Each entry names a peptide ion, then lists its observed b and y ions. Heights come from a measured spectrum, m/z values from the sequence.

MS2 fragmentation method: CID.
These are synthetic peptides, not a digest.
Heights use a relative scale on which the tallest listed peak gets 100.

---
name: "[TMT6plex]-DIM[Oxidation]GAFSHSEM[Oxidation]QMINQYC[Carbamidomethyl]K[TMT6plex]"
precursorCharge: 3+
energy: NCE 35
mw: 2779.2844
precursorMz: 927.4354
mz: [863.88, 941.47, 798.36, 699.37, 1054.56, 827.43, 907.42, 1041.47, 536.31, 977.44, 660.81, 734.33, 880.44, 1203.02, 1313.65, 376.28, 1185.60, 458.28, 596.29, 733.38, 838.89, 967.48, 1104.53, 1123.00, 552.77, 605.32, 662.34, 795.37, 1024.47, 1088.49, 1162.01, 1218.55, 1460.69]
intensity: [100, 65, 50, 40, 35, 30, 30, 30, 25, 25, 20, 20, 20, 20, 20, 15, 15, 10, 10, 10, 10, 10, 10, 10, 5, 5, 5, 5, 5, 5, 5, 5, 5]
ann: ["b13 2+", "y5", "b12 2+", "y3", "y6", "y4", "y12 2+", "b16 2+", "y2", "b15 2+", "b10 2+", "b11 2+", "b6", "b18 2+", "y8", "y1", "y7", "b2", "b9 2+", "b5", "y11 2+", "b7", "b8", "b17 2+", "b8 2+", "b3", "b4", "y10 2+", "y14 2+", "y16 2+", "y17 2+", "y18 2+", "y9"]

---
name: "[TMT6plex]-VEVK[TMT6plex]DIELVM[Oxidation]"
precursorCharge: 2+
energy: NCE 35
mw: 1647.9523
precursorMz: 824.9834
mz: [742.46, 692.93, 636.38, 515.32, 1029.63, 571.86, 458.28, 1271.76, 1142.72, 1191.69, 1320.73, 1384.85, 329.24, 557.35, 620.33, 914.61, 1092.62, 1483.91]
intensity: [100, 45, 28, 24, 6, 5, 3, 3, 2, 2, 2, 2, 1, 1, 1, 1, 1, 1]
ann: ["b9 2+", "b8 2+", "b7 2+", "b5 2+", "b5", "b6 2+", "b2", "b7", "b6", "y8", "y9", "b8", "b1", "b3", "y5", "b4", "y7", "b9"]

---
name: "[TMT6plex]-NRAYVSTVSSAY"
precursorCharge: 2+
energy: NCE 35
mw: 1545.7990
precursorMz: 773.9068
mz: [683.37, 647.85, 560.82, 604.34, 511.29, 1120.63, 833.48, 734.41, 1021.56, 1207.66, 920.52, 460.76, 500.31, 571.35, 1294.70, 253.12, 427.18, 602.30, 627.30, 1365.73, 344.21, 526.25, 714.33, 1203.60]
intensity: [100, 74, 43, 32, 29, 20, 16, 9, 9, 8, 6, 4, 4, 4, 4, 2, 2, 2, 2, 2, 1, 1, 1, 1]
ann: ["b11 2+", "b10 2+", "b8 2+", "b9 2+", "b7 2+", "b8", "b5", "b4", "b7", "b9", "b6", "b6 2+", "b2", "b3", "b10", "y2", "y4", "y11 2+", "y6", "b11", "b1", "y5", "y7", "y11"]

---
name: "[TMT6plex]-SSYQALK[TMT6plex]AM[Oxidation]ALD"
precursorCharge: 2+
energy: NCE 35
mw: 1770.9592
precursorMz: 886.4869
mz: [819.97, 763.43, 618.87, 654.39, 695.36, 727.91, 766.39]
intensity: [100, 46, 38, 38, 31, 31, 15]
ann: ["b11 2+", "b10 2+", "b7 2+", "b8 2+", "b4", "b9 2+", "b5"]

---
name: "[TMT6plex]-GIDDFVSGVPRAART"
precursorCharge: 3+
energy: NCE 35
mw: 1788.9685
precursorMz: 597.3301
mz: [630.33, 580.83, 777.40, 515.30, 638.34, 1020.52, 876.47, 695.86, 757.91, 414.25, 418.24, 752.40]
intensity: [100, 55, 55, 36, 32, 18, 14, 9, 9, 5, 5, 5]
ann: ["b4", "y11 2+", "b5", "b3", "y12 2+", "b8", "b6", "y13 2+", "b13 2+", "y8 2+", "y4", "y14 2+"]

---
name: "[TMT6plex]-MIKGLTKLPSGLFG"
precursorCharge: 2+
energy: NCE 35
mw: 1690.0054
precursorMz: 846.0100
mz: [734.96, 808.49, 678.42, 557.86, 1114.72, 501.32, 649.91, 1001.64, 1217.73, 474.29, 577.30, 361.21, 1330.81, 690.38, 818.48, 606.39, 772.50, 665.91]
intensity: [100, 64, 51, 40, 33, 25, 19, 19, 15, 12, 12, 11, 8, 7, 7, 3, 2, 1]
ann: ["b12 2+", "b13 2+", "b11 2+", "b8 2+", "b8", "b7 2+", "b10 2+", "b7", "y12", "b2", "y6", "b1", "y13", "y7", "y8", "b9 2+", "b5", "y13 2+"]

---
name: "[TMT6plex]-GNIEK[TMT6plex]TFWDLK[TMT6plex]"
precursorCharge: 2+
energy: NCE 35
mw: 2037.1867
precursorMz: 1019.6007
mz: [489.36, 1549.84, 775.42, 698.42, 790.47, 376.28, 1000.62, 1395.84, 643.36, 876.51, 937.53, 1038.58, 604.39, 1248.74, 1101.67, 831.97, 1434.81, 1662.93, 401.23, 514.32, 819.49, 1524.88, 624.87, 717.91, 551.34, 762.94, 1637.97]
intensity: [100, 93, 76, 22, 19, 18, 18, 17, 16, 16, 14, 14, 13, 13, 12, 11, 10, 10, 6, 6, 6, 6, 5, 4, 2, 2, 2]
ann: ["y2", "b9", "b9 2+", "y7 2+", "y4", "y1", "b5", "y7", "b4", "y10 2+", "y5", "y6", "y3", "b7", "b6", "b10 2+", "b8", "b10", "b2", "b3", "y9 2+", "y8", "b7 2+", "b8 2+", "b6 2+", "y8 2+", "y9"]

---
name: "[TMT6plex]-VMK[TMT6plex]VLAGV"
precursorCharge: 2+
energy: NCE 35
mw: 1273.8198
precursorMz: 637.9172
mz: [550.87, 515.35, 458.30, 579.38, 946.60, 329.24, 815.56, 460.28, 817.54, 916.61, 1029.69, 1100.73]
intensity: [100, 92, 48, 39, 18, 8, 7, 4, 3, 3, 2, 1]
ann: ["b6 2+", "b5 2+", "y5", "b7 2+", "y7", "b1", "y6", "b2", "b3", "b4", "b5", "b6"]

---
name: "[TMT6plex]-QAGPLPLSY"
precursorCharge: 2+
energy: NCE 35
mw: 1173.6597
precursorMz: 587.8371
mz: [696.42, 479.25, 906.56, 269.11, 429.27, 358.23, 746.41, 993.59, 182.08, 486.29, 817.45, 689.39]
intensity: [100, 81, 23, 14, 4, 3, 3, 3, 2, 2, 2, 1]
ann: ["b5", "y4", "b7", "y2", "b2", "b1", "y7", "b8", "y1", "b3", "y8", "y6"]

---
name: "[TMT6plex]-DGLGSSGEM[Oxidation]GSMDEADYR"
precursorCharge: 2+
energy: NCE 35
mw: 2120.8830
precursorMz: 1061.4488
mz: [338.18, 1784.72, 1720.68, 653.29, 1043.41, 1469.61, 345.20, 932.45, 986.39, 1777.70, 1190.45]
intensity: [100, 88, 75, 62, 62, 62, 25, 25, 25, 25, 12]
ann: ["y2", "b16", "y16", "y5", "y9", "b13", "b1", "b8", "y8", "y17", "y10"]